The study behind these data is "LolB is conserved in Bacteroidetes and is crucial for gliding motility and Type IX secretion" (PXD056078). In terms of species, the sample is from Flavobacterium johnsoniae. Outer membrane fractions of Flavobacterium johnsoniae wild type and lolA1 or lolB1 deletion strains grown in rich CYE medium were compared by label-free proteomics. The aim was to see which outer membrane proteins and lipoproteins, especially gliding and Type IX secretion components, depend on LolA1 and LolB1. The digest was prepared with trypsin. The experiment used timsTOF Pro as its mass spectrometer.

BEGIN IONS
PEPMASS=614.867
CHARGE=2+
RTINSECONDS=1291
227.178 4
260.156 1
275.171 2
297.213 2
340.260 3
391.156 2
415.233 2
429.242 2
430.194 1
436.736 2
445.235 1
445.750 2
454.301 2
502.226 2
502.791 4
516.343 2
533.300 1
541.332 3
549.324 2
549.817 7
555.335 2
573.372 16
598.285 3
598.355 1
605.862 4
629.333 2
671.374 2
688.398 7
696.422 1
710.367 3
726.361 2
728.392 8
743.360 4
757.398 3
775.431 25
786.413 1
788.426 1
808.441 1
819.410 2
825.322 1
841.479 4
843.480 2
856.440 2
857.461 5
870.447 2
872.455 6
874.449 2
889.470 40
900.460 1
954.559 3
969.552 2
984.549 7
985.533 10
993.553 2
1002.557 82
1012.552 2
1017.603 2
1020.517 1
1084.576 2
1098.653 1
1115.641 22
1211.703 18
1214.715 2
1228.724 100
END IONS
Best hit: ILLNSDGKIQK, 99%
Chemical formula: C54H97N15O17; Calculated monoisotopic mass: 1227.7187 Da; Bond coverage: 9 of 10; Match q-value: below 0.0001; Protein match: TonB-linked outer membrane protein, SusC/RagA family (SAMN05444388_10228, A0A1M5IBV6); Taxon: Flavobacterium johnsoniae; Precursor neutral mass: 1227.719 Da; Stretches of unproven order: Q10-K11
Fragment annotation:
- precursor, 1228.724
- y9, 1002.557
- y8, 889.470
- y7, 775.431
- y10, 1115.641
- y5, 573.372
- y9-NH3, 985.533
- y6, 688.398
- y9-H2O, 984.549
- y10-NH3++, 549.817
- y8-NH3, 872.455
- b8, 841.479
- b2, 227.178
- precursor-H2O++, 605.862
- b3, 340.260
- b5, 541.332
- b9, 954.559
- b4, 454.301
- y2, 275.171
- y10-H2O++, 549.324
- y4, 516.343
- y6-NH3, 671.374
- y8++, 445.235
- int LNSD, 430.194
- b10-NH3++, 533.300